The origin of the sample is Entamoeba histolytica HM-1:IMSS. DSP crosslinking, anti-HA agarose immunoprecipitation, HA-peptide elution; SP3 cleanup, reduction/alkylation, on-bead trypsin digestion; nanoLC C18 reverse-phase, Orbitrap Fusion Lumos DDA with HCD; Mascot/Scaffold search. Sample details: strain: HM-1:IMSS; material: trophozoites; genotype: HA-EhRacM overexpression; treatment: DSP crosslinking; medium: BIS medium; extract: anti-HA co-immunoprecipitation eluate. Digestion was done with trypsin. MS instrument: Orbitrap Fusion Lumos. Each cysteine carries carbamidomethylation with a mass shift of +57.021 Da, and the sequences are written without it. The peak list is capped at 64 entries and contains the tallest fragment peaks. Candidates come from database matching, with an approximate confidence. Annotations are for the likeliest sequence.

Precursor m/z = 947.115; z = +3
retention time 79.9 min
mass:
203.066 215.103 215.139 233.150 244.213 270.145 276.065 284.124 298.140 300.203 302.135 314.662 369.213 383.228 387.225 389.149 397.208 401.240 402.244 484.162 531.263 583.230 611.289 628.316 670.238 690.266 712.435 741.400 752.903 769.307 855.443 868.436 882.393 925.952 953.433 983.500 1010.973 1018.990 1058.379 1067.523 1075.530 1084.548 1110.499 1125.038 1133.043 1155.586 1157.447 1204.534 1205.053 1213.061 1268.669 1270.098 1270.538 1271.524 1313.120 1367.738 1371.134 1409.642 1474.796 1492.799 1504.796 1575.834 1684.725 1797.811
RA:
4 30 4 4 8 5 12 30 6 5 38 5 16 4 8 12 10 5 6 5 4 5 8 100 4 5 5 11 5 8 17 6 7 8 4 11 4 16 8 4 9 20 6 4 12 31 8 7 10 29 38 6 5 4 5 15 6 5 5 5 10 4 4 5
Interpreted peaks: [(628.32, "y5+"), (1268.67, "y11+"), (302.14, "b3+"), (1155.59, "y10+"), (284.12, "b3-H2O+"), (215.10, "b2+"), (1213.06, "y20++"), (1084.55, "y9+"), (855.44, "y7+"), (1018.99, "y17++"), (1367.74, "y12+"), (389.15, "internal ICD"), (276.07, "internal CD"), (1133.04, "y19++"), (741.40, "y6+"), (983.50, "y8+"), (397.21, "b4-H2O+"), (1504.80, "y13+"), (1075.53, "y18++"), (925.95, "y16++"), (611.29, "y5-NH3+"), (868.44, "y15++"), (752.90, "y13++"), (314.66, "y5++"), (1313.12, "y22++"), (484.16, "internal DCAH"), (1067.52, "y9-NH3+"), (203.07, "internal DS"), (531.26, "y4+"), (1575.83, "y14+")]
Best match: VDSICDLWDCAHVLATQNIPQNNR
Confidence: confident
Modified residues: only the fixed ones | Elemental formula: C119H187N37O40S2 | Cleavages seen: 19 of 23 | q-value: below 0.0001 | Organism: Entamoeba histolytica | Order taken from the database: V1-D2, Q21-R24